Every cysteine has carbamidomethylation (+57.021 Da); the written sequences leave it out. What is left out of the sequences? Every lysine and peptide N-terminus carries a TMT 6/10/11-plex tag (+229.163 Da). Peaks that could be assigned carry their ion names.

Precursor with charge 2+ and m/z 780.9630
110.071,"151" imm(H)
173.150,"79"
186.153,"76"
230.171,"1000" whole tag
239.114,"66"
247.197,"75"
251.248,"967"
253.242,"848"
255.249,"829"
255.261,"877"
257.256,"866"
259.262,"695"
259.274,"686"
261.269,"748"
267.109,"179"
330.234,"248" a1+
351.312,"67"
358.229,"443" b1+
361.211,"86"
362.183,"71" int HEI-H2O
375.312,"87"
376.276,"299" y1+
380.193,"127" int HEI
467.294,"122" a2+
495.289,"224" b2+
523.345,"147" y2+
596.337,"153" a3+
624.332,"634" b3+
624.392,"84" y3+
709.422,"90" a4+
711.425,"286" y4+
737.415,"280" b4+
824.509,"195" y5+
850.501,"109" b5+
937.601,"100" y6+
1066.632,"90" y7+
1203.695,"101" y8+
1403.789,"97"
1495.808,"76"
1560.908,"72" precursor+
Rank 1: QHEIISTFK
Chance of being right: 0.99
Alternatives: none
Modified residues: only the fixed ones
Formula: C66[13C]8H119N15[15N]2O19
Error: +2.4 ppm
Bonds covered: 8 of 8
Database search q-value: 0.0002
From protein: VWFD domain-containing protein (MGAL_10B092382A, A0A8B6HNF8)
Location: 1206-1214
Stretches of unproven order: none

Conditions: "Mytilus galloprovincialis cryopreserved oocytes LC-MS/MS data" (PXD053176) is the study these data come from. Species sampled: Mytilus galloprovincialis. Conditions of this sample: material: oocytes; multiplexed conditions: seawater control, DMSO 1.5 M, ethylene glycol 1.5 M, each cryoprotectant with flash freezing or monitored slow freezing; fraction: 6. The peptides result from digestion with trypsin. The experiment used LTQ Orbitrap Elite as its mass spectrometer.